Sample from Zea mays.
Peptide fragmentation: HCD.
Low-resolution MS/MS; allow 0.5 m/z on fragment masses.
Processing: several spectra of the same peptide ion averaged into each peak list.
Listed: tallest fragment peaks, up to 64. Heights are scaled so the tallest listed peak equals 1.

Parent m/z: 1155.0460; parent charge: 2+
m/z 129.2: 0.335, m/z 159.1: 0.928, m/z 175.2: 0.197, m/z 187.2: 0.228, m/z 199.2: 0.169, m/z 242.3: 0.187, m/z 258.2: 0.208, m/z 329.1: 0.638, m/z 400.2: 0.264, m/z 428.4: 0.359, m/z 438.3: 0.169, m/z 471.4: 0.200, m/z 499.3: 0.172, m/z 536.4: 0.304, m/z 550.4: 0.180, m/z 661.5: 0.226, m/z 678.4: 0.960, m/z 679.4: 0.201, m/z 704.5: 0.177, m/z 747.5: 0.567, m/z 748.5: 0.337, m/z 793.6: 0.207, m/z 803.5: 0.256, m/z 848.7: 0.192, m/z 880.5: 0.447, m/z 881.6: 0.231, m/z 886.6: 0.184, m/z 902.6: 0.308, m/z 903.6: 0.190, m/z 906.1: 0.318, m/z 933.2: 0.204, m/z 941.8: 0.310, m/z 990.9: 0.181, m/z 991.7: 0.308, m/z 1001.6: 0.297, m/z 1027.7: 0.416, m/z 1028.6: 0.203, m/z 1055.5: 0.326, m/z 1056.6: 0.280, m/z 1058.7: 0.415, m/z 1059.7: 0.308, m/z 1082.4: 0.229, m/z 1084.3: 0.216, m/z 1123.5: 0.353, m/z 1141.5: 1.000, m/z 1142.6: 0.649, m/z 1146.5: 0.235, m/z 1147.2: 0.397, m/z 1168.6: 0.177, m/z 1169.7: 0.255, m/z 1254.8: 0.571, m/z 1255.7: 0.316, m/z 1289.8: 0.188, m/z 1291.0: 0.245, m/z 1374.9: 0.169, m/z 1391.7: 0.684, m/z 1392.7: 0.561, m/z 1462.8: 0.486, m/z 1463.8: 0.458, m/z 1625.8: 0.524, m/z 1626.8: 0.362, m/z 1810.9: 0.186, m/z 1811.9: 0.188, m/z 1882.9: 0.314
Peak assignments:
- y1 +R, 175.2
- y4 +NNF, 550.4
- y5 +Q, 678.4
- y6 +D, 793.6
- y7 +S, 880.5
- y8 +F, 1027.7
- y9 +N, 1141.5
- y10 +I, 1254.8
- y11 +H, 1391.7
- y12 +A, 1462.8
- y13 +Y, 1625.8
- y15 +GQ, 1810.9
- y15(2+), 906.1
- y16(2+) +A, 941.8
- y18(2+) +WV, 1084.3
- b3 +AAW, 329.1
- b4 +V, 428.4
- b5 +A, 499.3
- b10, 1055.5
- b11 +I, 1168.6
- y5-NH3, 661.5
- a4, 400.2
- a5, 471.4
- immonium W, 159.1
- y5 iso1, 679.4
- y7 iso1, 881.6
- y8 iso1, 1028.6
- y9 iso1, 1142.6
- y10 iso1, 1255.7
- y11 iso1, 1392.7
- y12 iso1, 1463.8
- y13 iso1, 1626.8
- y15 iso1, 1811.9
Likeliest peptide: AAWVAGQYAHINFSDQNNFR
Estimated probability: 99%
Runners-up: none
Molecular formula: C104H145N31O30 | Monoisotopic mass: 2308.0774 Da | Residues the ladder does not order: G6-Q7, N17-F19